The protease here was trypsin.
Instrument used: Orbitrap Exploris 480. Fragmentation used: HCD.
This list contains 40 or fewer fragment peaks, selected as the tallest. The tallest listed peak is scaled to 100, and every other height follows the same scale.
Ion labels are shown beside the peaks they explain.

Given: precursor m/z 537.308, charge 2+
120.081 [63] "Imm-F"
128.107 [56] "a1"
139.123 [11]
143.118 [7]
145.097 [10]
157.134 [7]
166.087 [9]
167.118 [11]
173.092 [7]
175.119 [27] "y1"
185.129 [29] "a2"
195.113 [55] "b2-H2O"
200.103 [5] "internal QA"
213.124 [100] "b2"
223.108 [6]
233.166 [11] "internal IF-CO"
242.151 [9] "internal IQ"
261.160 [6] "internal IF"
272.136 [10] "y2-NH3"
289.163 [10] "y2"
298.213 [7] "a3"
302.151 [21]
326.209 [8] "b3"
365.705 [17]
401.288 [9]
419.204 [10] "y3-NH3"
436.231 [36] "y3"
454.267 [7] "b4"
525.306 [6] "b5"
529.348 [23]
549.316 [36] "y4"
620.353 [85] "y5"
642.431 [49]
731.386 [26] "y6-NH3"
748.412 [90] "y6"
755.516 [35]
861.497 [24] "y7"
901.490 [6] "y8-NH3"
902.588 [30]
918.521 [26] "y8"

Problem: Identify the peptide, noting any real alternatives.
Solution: (ac)-LGIQAIFNR
Confidence: strong, 90%